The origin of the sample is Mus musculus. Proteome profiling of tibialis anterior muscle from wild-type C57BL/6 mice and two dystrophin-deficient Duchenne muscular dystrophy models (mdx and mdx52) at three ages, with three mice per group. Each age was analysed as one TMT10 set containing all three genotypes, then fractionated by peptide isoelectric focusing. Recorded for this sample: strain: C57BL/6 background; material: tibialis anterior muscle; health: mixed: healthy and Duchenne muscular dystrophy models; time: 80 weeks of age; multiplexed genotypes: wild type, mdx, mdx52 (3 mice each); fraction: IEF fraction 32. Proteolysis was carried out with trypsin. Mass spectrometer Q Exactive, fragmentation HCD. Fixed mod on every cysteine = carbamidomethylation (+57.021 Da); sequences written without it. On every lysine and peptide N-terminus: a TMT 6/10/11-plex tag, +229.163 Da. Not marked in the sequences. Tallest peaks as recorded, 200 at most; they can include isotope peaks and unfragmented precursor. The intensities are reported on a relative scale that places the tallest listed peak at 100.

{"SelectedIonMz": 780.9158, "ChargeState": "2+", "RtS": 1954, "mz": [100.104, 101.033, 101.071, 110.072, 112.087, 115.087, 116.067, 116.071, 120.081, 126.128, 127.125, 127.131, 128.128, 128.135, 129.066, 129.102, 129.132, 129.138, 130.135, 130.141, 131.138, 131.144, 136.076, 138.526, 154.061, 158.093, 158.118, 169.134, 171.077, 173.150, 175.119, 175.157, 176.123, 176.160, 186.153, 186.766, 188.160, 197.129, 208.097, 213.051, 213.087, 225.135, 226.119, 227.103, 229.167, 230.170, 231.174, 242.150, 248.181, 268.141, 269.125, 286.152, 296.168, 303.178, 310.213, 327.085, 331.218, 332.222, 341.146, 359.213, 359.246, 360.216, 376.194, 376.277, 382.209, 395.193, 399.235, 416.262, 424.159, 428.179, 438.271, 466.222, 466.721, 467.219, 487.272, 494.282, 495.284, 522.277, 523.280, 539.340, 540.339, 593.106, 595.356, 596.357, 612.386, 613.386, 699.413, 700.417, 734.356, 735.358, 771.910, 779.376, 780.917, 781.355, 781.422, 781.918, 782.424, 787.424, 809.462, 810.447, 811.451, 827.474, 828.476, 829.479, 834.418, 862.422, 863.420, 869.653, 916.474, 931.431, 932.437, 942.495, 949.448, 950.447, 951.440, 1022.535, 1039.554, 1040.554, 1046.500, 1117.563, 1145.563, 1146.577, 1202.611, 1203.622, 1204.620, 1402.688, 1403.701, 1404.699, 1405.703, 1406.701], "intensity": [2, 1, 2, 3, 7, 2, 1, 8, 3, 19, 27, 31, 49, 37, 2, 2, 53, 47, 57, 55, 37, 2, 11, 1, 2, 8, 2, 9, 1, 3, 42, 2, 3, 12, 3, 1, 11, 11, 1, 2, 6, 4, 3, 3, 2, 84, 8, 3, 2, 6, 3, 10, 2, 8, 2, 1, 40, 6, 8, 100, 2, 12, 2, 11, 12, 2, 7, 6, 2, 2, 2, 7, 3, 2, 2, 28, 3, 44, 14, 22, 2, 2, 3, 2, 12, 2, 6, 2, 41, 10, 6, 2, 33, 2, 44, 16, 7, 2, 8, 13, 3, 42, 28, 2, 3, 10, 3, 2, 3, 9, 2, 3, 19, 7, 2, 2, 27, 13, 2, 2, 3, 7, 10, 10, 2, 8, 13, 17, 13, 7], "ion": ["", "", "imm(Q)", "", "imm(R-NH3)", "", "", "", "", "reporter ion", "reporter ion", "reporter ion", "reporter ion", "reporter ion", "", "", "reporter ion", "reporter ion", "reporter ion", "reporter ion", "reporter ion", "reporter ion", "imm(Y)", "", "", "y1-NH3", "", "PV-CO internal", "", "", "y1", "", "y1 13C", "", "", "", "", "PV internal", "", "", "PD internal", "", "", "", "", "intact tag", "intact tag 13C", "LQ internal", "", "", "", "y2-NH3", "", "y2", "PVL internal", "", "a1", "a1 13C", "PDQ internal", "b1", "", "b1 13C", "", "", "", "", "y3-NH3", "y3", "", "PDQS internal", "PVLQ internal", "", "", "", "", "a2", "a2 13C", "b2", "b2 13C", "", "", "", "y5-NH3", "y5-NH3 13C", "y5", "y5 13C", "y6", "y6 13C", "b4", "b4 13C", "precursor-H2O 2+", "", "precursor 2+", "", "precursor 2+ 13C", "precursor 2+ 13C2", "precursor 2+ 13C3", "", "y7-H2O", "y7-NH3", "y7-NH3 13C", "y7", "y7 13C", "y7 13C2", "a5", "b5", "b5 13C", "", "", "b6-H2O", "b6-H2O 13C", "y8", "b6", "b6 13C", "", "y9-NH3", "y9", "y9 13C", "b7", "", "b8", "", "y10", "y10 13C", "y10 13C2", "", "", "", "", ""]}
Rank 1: EYPDQSPVLQR (near certain)
Mods: only the fixed ones
Monoisotopic mass: 1559.8147 Da
Share of listed intensity explained: 84%
Cleavages seen: 10 of 10
Taxon: Mus musculus
Observed mass: 1559.817 Da
Order taken from the database: none